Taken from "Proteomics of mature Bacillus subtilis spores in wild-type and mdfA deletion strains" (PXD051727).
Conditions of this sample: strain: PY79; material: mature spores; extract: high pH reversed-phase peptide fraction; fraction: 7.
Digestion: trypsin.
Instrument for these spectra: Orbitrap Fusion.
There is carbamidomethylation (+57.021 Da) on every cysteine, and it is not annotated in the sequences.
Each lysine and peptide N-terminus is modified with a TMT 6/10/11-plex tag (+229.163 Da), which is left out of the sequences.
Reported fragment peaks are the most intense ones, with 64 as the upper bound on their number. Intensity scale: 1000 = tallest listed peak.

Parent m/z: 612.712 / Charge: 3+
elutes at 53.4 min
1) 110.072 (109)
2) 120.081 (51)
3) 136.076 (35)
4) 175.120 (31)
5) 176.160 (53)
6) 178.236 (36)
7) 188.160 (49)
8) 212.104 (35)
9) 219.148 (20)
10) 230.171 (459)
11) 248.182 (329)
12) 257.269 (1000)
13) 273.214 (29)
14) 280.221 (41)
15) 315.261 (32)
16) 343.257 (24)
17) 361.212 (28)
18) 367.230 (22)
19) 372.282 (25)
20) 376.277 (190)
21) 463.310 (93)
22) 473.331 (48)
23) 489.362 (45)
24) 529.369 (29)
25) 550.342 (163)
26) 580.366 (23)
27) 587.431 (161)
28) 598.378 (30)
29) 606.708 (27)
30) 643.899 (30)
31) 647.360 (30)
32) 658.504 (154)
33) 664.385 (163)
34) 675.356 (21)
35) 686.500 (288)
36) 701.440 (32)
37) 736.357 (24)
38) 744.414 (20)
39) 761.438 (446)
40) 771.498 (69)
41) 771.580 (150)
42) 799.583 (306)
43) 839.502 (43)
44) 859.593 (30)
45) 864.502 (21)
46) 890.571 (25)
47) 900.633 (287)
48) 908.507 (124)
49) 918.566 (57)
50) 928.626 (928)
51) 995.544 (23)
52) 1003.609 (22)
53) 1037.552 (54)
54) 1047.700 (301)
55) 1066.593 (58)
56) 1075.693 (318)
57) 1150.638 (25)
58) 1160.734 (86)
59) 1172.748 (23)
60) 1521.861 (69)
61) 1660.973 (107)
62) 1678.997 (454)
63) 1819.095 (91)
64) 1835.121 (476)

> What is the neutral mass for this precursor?
(m/z − 1.00728) × 3 = 1835.114 Da.

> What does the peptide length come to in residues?
A total of 10 residues.

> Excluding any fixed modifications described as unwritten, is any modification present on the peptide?
No, none to report.

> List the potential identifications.
KVIEFPNSSK
Reliability: secure

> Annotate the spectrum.
120.081 immonium F | 212.104 internal PN | 230.171 whole tag | 376.277 y1 | 463.310 y2 | 550.342 y3 | 587.431 b1 | 606.708 parent-18^3 | 643.899 b7^2 | 647.360 y4-17 | 658.504 a2 | 664.385 y4 | 686.500 b2 | 744.414 y5-17 | 761.438 y5 | 799.583 b3 | 900.633 a4 | 908.507 y6 | 918.566 parent^2 | 928.626 b4 | 1037.552 y7 | 1047.700 a5 | 1075.693 b5 | 1150.638 y8 | 1172.748 b6

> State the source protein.
Inosine-5'-monophosphate dehydrogenase (guaB, P21879), residues 206 to 215.